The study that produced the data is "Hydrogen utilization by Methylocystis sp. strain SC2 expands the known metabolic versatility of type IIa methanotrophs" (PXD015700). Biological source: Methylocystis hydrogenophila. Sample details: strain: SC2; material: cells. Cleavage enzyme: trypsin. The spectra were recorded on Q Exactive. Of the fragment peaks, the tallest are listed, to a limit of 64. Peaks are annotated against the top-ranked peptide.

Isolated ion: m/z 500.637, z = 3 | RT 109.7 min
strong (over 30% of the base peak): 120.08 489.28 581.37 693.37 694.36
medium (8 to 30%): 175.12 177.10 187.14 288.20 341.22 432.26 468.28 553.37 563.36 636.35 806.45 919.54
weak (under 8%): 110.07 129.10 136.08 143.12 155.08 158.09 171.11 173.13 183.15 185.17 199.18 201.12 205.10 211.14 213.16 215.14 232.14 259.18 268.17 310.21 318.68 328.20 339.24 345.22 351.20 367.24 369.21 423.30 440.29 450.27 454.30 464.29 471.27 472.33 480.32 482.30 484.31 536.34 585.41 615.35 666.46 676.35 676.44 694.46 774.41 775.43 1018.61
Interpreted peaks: {"y1": 175.12, "y2": 232.14, "y3": 345.22, "y4": 432.26, "y5": 489.28, "y6": 636.35, "y6^2": 318.68, "y7": 693.37, "y8": 806.45, "y9": 919.54, "y10": 1018.61, "b2": 215.14, "b4": 369.21, "b5": 482.30, "b6": 581.37, "y1-NH3": 158.09, "y3-NH3": 328.20, "y5-H2O": 471.27, "y7-NH3": 676.35, "b4-H2O": 351.20, "b5-H2O": 464.29, "b6-H2O": 563.36, "b7-H2O": 676.44, "a2": 187.14, "a4": 341.22, "a5": 454.30, "a6": 553.37, "internal IG-CO": 143.12, "internal GP": 155.08, "internal IG": 171.11, "internal SI-CO": 173.13, "internal GF-CO": 177.10, "internal PI-CO": 183.15, "internal IV-CO": 185.17, "internal SI": 201.12, "internal GF": 205.10, "internal PI": 211.14, "internal IV": 213.16, "internal GPI": 268.17, "internal PIV": 310.21, "internal GPIV": 367.24, "imm(F)": 120.08}
Peptide: ITGPIVLIGFGSIGR (prob. 99%)
Modified residues: none | Chemical formula: C70H118N18O18 | Calculated monoisotopic mass: 1498.8871 Da | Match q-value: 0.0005 | Observed mass: 1498.889 Da | Order not shown by the fragments: I1-T2, G3-P4